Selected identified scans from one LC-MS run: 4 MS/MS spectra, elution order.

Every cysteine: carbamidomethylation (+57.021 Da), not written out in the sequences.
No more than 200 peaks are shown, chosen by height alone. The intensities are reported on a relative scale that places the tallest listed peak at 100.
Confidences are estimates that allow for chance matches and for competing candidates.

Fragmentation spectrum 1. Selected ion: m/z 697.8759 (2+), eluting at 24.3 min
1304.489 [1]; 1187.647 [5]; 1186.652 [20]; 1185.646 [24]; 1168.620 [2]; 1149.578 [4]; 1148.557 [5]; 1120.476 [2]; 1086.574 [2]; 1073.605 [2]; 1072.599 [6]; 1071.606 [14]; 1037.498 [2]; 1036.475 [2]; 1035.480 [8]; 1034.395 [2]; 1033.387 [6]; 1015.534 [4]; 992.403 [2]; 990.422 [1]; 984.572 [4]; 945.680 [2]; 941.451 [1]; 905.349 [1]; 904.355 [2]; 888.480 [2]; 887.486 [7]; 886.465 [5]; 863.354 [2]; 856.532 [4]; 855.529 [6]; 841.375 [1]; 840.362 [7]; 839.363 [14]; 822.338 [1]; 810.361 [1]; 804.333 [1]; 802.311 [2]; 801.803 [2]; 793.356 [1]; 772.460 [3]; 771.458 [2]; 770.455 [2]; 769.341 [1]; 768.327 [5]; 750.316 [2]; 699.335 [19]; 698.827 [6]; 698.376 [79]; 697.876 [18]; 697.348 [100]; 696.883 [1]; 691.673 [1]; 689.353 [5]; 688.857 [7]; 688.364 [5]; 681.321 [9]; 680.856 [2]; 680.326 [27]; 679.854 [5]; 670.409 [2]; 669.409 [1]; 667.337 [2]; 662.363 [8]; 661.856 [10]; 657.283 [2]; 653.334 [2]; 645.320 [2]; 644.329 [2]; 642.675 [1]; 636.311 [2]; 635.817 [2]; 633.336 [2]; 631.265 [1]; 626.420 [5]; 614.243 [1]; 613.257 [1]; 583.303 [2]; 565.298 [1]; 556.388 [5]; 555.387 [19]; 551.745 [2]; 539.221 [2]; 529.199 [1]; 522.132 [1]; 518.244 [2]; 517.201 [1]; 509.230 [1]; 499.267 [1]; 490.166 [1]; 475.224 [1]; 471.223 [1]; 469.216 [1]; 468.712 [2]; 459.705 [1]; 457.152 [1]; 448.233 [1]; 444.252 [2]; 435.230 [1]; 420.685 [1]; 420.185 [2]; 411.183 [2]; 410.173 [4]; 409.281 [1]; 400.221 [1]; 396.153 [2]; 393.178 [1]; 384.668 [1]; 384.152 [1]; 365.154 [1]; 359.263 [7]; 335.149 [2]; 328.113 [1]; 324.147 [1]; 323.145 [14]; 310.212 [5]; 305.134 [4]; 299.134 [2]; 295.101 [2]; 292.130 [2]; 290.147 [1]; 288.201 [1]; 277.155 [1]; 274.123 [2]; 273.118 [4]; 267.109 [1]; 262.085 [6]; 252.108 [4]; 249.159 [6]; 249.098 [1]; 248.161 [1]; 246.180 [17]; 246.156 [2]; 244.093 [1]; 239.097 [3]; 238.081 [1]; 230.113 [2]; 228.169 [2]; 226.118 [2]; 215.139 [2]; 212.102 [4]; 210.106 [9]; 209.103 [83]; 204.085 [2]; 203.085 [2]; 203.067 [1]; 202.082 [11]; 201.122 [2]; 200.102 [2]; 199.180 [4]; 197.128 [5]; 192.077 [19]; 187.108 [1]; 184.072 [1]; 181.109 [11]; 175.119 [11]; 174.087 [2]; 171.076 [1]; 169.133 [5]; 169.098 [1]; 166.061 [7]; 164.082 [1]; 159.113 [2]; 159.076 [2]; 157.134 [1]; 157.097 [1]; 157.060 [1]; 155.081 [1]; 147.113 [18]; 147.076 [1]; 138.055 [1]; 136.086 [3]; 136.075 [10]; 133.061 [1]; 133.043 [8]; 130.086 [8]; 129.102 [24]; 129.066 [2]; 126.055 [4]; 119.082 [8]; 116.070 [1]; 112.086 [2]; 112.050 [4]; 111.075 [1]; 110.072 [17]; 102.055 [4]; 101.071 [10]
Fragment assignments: 147.113 is y1 +K; 246.180 is y2 +V; 359.263 is y3 +I; 555.387 is y5 +PV; 626.420 is y6 +A; 855.529 is y8 +TQ; 984.572 is y9 +E; 1071.606 is y10 +S; 1185.646 is y11 +N; 661.856 is y12^2+ +H; 209.103 is b2 +AH; 323.145 is b3 +N; 539.221 is b5 +SE; 768.327 is b7 +TQ; 384.668 is b7^2+; 839.363 is b8 +A; 420.185 is b8^2+; 468.712 is b9^2+ +P; 1035.480 is b10 +V; 518.244 is b10^2+; 129.102 is y1-18; 130.086 is y1-17; 228.169 is y2-18; 1168.620 is y11-17; 305.134 is b3-18; 750.316 is b7-18; 822.338 is b8-17; 411.183 is b8-18^2+; 459.705 is b9-18^2+; 181.109 is a2; 688.364 is prec-18^2+; 688.857 is prec-17^2+; 169.098 is internal AP; 169.133 is internal PV-28; 174.087 is internal NS-28; 184.072 is internal NS-18; 197.128 is internal PV; 200.102 is internal QA; 202.082 is internal NS; 212.102 is internal TQ-18; 230.113 is internal TQ; 252.108 is internal HN; 310.212 is internal PVI; 409.281 is internal PVIV; 101.071 is immonium Q; 102.055 is immonium E; 110.072 is immonium H; 111.075 is immonium H M+1; 203.085 is internal NS M+1; 210.106 is b2 M+1; 324.147 is b3 M+1; 420.685 is b8^2+ M+1; 469.216 is b9^2+ M+1; 556.388 is y5 M+1; 662.363 is y12^2+ M+1; 689.353 is prec-17^2+ M+1; 840.362 is b8 M+1; 856.532 is y8 M+1; 1036.475 is b10 M+1; 1186.652 is y11 M+1; 1187.647 is y11 M+2
Putative IDs:
1. AHNSETQAPVIVK with an M+1 precursor	very strong
Molecular formula: C60H100N18O20
Bond coverage: 11 of 12

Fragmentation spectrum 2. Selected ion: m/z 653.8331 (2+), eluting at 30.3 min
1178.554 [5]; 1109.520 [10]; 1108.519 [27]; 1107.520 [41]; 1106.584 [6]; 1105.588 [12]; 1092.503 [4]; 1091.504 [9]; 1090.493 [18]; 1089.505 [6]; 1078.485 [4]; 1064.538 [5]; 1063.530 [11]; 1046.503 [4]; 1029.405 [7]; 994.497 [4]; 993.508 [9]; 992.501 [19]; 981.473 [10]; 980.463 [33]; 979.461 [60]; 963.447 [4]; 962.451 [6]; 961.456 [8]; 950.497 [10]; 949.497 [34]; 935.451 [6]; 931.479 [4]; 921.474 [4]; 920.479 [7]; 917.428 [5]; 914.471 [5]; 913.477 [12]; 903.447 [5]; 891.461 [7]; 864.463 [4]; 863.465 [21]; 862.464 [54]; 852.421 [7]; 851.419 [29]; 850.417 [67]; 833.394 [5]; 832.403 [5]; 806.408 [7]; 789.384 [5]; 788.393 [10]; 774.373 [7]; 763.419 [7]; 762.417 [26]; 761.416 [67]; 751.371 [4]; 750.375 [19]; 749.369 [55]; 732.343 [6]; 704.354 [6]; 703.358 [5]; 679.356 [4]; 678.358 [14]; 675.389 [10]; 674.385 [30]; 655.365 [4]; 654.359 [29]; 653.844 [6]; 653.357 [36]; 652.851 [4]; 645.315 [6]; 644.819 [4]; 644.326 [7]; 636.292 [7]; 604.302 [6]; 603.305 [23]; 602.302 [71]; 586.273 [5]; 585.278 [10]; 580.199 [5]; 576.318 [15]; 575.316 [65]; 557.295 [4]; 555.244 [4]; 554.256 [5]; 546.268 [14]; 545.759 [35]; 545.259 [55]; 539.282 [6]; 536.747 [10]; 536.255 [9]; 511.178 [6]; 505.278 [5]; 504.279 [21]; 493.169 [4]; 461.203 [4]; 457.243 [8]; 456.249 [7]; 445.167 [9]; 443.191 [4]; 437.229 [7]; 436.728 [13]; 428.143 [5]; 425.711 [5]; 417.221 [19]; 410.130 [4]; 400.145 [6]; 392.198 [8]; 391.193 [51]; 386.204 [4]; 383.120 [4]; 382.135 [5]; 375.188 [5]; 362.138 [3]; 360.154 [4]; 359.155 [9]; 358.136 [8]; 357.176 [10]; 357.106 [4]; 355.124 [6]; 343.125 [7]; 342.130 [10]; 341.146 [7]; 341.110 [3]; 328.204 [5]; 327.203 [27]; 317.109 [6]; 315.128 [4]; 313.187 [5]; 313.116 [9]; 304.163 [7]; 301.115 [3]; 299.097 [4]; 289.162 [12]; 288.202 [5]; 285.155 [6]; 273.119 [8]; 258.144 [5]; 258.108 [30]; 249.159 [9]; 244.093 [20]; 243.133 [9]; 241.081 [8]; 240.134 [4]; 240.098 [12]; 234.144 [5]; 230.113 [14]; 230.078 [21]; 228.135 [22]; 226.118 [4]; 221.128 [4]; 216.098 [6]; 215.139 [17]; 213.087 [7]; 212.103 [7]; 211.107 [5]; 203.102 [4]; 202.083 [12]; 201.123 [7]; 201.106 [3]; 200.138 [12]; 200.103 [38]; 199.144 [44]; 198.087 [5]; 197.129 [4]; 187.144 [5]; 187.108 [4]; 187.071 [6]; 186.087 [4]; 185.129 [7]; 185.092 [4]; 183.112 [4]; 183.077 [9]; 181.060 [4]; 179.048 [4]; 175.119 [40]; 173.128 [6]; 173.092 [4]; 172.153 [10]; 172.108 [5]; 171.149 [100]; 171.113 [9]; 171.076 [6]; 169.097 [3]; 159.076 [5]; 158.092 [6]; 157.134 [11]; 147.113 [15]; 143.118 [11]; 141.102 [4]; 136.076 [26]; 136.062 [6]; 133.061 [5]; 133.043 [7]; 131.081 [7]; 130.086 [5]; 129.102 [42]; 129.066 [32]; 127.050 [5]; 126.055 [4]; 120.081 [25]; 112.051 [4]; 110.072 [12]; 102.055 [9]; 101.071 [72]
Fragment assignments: 175.119 is y1 +R; 289.162 is y2 +N; 417.221 is y3 +Q; 602.302 is y5 +GQ; 749.369 is y6 +F; 375.188 is y6^2+; 850.417 is y7 +T; 425.711 is y7^2+; 979.461 is y8 +E; 1107.520 is y9 +Q; 199.144 is b2 +VV; 327.203 is b3 +Q; 456.249 is b4 +E; 557.295 is b5 +T; 158.092 is y1-17; 585.278 is y5-17; 732.343 is y6-17; 832.403 is y7-18; 833.394 is y7-17; 961.456 is y8-18; 1089.505 is y9-18; 1090.493 is y9-17; 545.259 is y9-18^2+; 539.282 is b5-18; 171.149 is a2; 644.326 is prec-18^2+; 644.819 is prec-17^2+; 341.146 is internal QET-18; 357.176 is internal VQE; 359.155 is internal QET; 101.071 is immonium Q; 102.055 is immonium E; 120.081 is immonium F; 172.153 is a2 M+1; 328.204 is b3 M+1; 545.759 is y9-18^2+ M+1; 603.305 is y5 M+1; 604.302 is y5 M+2; 750.375 is y6 M+1; 851.419 is y7 M+1; 852.421 is y7 M+2; 962.451 is y8-18 M+1; 963.447 is y8-18 M+2; 980.463 is y8 M+1; 981.473 is y8 M+2; 1091.504 is y9-17 M+1; 1092.503 is y9-17 M+2; 1108.519 is y9 M+1; 1109.520 is y9 M+2
Putative IDs:
1. VVQETFGQQNR with an M+1 precursor	very strong
Molecular formula: C55H88N18O19
Bond coverage: 8 of 10

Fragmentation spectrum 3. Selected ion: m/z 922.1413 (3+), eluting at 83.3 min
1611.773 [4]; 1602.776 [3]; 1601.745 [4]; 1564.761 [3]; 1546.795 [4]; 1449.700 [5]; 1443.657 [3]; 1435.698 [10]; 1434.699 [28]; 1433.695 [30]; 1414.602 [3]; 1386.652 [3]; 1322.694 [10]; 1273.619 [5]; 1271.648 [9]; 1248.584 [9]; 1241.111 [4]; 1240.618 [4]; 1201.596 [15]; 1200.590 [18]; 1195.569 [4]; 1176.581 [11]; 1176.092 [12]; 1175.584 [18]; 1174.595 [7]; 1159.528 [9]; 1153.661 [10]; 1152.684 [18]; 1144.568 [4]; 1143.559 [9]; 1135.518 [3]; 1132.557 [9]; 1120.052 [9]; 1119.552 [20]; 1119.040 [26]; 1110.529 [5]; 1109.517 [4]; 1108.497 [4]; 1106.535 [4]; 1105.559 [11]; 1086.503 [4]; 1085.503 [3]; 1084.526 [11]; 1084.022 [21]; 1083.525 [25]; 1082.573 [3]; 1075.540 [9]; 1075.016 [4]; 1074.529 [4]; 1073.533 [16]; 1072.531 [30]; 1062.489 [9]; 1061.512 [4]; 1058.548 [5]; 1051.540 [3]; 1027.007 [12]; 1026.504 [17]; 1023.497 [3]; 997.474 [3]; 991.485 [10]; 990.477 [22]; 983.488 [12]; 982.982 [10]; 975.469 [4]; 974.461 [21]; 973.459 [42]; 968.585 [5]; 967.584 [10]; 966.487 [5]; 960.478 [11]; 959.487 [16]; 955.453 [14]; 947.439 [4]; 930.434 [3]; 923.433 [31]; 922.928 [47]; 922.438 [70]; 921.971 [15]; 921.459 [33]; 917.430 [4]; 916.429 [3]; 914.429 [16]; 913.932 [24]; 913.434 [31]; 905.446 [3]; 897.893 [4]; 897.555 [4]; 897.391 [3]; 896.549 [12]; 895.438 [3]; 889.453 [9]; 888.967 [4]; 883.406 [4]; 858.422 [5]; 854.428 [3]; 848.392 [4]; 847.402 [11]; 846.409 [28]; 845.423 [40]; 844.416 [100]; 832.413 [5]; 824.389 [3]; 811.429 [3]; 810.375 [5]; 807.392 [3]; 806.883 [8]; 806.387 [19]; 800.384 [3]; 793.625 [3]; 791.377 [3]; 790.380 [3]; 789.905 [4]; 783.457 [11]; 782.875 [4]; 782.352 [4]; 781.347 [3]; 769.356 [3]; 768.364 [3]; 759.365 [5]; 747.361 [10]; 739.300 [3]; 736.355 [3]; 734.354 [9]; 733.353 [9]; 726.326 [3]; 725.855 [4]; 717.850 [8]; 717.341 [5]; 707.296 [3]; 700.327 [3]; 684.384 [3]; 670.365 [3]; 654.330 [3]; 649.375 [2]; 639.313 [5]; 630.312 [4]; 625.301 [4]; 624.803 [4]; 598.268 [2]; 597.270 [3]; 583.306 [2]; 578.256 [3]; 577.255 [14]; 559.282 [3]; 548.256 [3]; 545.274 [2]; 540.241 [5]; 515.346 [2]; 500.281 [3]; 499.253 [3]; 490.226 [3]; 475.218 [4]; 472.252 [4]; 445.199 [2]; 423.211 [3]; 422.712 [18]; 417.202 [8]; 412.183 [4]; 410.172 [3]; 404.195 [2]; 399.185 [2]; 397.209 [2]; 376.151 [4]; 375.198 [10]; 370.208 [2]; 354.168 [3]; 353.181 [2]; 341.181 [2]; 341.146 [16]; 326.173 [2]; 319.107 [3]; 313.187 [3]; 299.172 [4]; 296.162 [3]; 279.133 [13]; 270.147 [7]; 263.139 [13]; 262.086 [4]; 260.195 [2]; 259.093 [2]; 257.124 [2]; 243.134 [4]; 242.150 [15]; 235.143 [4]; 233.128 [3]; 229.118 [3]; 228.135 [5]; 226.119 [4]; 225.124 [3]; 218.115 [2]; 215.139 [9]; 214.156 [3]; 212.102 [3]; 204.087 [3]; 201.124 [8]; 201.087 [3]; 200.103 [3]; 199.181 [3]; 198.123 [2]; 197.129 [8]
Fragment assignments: 375.198 is y3 +AER; 490.226 is y4 +D; 577.255 is y5 +S; 747.361 is y7 +GL; 844.416 is y8 +P; 422.712 is y8^2+; 973.459 is y9 +E; 1072.531 is y10 +V; 1143.559 is y11 +A; 1200.590 is y12 +G; 1271.648 is y13 +A; 1386.652 is y14 +D; 1443.657 is y15 +G; 1611.773 is y17 +PA; 806.387 is y17^2+; 783.457 is b7; 896.549 is b8 +L; 967.584 is b9 +A; 1152.684 is b12 +GGA; 955.453 is y9-18; 1546.795 is b17-17; 200.103 is internal AGA; 226.119 is internal GAP; 228.135 is internal GAV; 242.150 is internal LAG; 257.124 is internal AGGA; 299.172 is internal LAGG; 326.173 is internal VEP; 341.146 is internal PAGD; 397.209 is internal AVEP; 412.183 is internal PAGDA; 423.211 is y8^2+ M+1; 578.256 is y5 M+1; 806.883 is y17^2+ M+1; 845.423 is y8 M+1; 897.555 is b8 M+1; 968.585 is b9 M+1; 974.461 is y9 M+1; 975.469 is y9 M+2; 1073.533 is y10 M+1; 1074.529 is y10 M+2; 1144.568 is y11 M+1; 1201.596 is y12 M+1
Putative IDs:
1. VKELEALLAGGAPAGDAGAVEPGLSDAER with an M+1 precursor	very strong
Molecular formula: C118H195N33O43
Bond coverage: 16 of 28

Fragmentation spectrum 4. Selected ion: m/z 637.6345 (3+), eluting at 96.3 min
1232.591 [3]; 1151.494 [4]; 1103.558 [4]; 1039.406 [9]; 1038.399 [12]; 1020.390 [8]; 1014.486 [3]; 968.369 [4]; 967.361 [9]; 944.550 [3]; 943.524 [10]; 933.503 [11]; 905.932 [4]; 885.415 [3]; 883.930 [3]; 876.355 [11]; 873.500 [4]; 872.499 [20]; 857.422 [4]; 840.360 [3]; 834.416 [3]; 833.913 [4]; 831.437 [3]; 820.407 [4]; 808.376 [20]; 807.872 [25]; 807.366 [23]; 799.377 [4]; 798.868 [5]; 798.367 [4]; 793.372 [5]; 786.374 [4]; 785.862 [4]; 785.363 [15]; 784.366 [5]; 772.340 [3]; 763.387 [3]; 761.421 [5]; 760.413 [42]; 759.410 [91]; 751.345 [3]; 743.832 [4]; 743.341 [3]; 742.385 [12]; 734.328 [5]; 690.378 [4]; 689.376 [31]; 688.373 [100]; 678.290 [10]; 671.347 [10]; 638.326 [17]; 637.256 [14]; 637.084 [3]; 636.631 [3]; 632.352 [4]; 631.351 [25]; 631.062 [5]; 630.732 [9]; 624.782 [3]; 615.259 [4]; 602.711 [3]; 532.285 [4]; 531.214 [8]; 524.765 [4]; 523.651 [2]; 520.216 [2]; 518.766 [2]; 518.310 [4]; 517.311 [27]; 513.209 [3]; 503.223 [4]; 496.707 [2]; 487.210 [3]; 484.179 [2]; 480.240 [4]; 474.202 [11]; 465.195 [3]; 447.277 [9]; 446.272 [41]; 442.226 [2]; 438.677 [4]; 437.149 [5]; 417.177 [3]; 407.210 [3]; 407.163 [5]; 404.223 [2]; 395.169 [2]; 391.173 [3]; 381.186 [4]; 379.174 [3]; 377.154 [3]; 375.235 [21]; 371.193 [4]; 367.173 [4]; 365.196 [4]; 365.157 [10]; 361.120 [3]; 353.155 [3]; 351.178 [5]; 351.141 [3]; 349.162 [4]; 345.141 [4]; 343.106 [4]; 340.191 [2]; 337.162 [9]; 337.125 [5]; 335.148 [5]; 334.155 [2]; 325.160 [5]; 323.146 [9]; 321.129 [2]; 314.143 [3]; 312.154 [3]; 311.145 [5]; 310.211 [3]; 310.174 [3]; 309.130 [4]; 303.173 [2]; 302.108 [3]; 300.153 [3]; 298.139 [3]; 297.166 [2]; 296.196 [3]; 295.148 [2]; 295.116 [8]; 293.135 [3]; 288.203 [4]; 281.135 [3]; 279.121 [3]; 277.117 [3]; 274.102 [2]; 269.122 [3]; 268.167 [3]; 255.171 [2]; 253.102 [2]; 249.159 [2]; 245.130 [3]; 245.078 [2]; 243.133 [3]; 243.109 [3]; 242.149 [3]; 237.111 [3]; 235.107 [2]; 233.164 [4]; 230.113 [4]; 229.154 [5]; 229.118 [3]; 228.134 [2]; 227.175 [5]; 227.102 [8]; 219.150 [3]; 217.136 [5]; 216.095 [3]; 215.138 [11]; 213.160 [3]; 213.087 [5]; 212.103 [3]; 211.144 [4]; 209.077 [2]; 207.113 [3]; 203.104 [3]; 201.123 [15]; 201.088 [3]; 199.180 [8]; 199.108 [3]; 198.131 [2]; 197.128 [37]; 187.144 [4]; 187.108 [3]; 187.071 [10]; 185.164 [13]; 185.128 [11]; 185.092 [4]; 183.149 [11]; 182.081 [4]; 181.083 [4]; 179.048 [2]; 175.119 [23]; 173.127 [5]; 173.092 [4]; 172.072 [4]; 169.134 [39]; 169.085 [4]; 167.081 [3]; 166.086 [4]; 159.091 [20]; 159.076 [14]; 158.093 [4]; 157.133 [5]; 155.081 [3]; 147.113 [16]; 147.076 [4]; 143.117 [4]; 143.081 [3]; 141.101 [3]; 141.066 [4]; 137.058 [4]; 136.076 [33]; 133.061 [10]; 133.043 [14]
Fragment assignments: 175.119 is y1 +R; 288.203 is y2 +I; 375.235 is y3 +S; 446.272 is y4 +A; 517.311 is y5 +A; 631.351 is y6 +N; 688.373 is y7 +G; 759.410 is y8 +A; 872.499 is y9 +L; 943.524 is y10 +A; 1103.558 is y11 +C; 159.076 is b2 +AS; 230.113 is b3 +A; 345.141 is b4 +D; 531.214 is b5 +W; 678.290 is b6 +F; 967.361 is b8 +EC; 1038.399 is b9 +A; 158.093 is y1-17; 671.347 is y7-17; 742.385 is y8-17; 141.066 is b2-18; 212.103 is b3-18; 513.209 is b5-18; 1020.390 is b9-18; 503.223 is a5; 143.081 is internal AA; 157.133 is internal AL-28; 172.072 is internal GN; 173.127 is internal SI-28; 185.128 is internal AL; 187.071 is internal AD; 201.123 is internal SI; 242.149 is internal LAG; 243.109 is internal AGN; 274.102 is internal SAD; 277.117 is internal FE; 314.143 is internal AGNA; 334.155 is internal WF; 343.106 is internal ECA-18; 361.120 is internal ECA; 437.149 is internal FEC; 474.202 is internal ECAL; 520.216 is internal ADWF; 133.043 is immonium C(cam); 159.091 is immonium W; 447.277 is y4 M+1; 518.310 is y5 M+1; 632.352 is y6 M+1; 689.376 is y7 M+1; 690.378 is y7 M+2; 760.413 is y8 M+1; 761.421 is y8 M+2; 873.500 is y9 M+1; 968.369 is b8 M+1; 1039.406 is b9 M+1
Putative IDs:
1. ASADWFECALAGNAASIR with an M+1 precursor	very strong
Molecular formula: C82H124N24O27S
Bond coverage: 16 of 17

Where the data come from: The sample was prepared from Giardia lamblia ATCC 50803. Sample details: material: trophozoite cells; medium: TYI-S-33; strain: WB-C6; genotype: parental, metronidazole sensitive. Protease used: trypsin. Measured on Q Exactive Plus (HCD).